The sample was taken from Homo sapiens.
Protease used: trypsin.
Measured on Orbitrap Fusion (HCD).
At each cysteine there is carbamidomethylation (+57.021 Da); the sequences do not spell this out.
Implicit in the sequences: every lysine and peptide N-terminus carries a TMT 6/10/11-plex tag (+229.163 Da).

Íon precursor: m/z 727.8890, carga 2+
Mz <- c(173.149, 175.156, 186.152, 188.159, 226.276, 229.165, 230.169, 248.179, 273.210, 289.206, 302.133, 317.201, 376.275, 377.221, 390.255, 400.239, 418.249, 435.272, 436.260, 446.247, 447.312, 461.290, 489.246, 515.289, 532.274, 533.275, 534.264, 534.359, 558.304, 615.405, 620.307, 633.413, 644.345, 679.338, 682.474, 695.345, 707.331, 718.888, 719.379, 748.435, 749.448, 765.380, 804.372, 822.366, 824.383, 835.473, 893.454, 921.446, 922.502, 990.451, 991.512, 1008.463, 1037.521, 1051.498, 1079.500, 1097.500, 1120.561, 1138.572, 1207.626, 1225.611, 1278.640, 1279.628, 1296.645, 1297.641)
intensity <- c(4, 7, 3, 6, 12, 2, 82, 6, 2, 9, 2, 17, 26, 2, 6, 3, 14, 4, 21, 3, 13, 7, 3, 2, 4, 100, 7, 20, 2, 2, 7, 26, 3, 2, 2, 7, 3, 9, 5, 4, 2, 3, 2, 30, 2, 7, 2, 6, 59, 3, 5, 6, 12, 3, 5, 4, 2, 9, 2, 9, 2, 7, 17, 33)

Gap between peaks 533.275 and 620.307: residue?
A gap of 87.032 fits serine (S), residue mass 87.032.

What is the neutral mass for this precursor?
Applying (m/z − 1.00728) × 2 yields 1453.763 Da.

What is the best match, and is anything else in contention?
1. STN(+0.98)SSDVSAK (firm)

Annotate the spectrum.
{"533.275": "b_3", "230.169": "intact tag", "922.502": "y_7", "822.366": "b_6", "376.275": "y_1", "633.413": "y_4", "317.201": "b_1", "418.249": "b_2", "447.312": "y_2", "1037.521": "y_8", "718.888": "p-H2O++", "1138.572": "y_9", "289.206": "a_1", "835.473": "y_6", "620.307": "b_4", "390.255": "a_2", "1008.463": "b_8", "719.379": "p-NH3++", "1079.500": "b_9", "748.435": "y_5", "990.451": "b_8-H2O", "707.331": "b_5", "400.239": "b_2-H2O", "615.405": "y_4-H2O", "1120.561": "y_9-H2O", "302.133": "internal-SDV"}

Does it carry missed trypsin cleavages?
Count: 0.